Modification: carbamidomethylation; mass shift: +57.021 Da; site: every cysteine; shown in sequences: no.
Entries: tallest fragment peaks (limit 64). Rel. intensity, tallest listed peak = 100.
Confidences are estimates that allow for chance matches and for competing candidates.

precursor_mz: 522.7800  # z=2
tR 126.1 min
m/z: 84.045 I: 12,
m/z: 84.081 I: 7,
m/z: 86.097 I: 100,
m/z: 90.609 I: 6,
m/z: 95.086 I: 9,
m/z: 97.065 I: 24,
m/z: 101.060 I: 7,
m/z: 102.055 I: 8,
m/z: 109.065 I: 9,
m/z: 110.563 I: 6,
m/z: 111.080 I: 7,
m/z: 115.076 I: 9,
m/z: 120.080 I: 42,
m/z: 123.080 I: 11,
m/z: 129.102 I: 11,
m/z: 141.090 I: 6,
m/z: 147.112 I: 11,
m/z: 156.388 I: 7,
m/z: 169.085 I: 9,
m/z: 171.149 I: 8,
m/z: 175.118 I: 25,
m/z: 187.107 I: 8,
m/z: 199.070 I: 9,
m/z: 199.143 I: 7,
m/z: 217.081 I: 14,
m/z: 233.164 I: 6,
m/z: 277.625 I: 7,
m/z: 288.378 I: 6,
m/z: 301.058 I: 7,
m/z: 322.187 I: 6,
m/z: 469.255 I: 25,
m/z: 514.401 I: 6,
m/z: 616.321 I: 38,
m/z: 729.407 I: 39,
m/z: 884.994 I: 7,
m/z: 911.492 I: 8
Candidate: ESVLFFFR
ID confidence: 0.99
Modifications: none
Chemical formula: C52H73N11O12
Error: +1.4 ppm
Intensity explained: 62%
Backbone bonds with an ion: 6 of 7
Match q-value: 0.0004
Organism: Mytilus edulis
Neutral mass: 1043.545 Da
Stretches of unproven order: E1-S2
Identified fragments: 84.045: imm(E-H2O) | 86.097: imm(L/I) | 102.055: a1 | 120.080: imm(F) | 175.118: y1 | 187.107: internal-SV | 199.070: b2-H2O | 217.081: b2 | 322.187: y2 | 469.255: y3 | 616.321: y4 | 729.407: y5

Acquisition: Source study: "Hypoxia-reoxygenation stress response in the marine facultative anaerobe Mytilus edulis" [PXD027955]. This sample is of Mytilus edulis origin. The proteins underwent trypsin digestion. Source instrument: Q Exactive.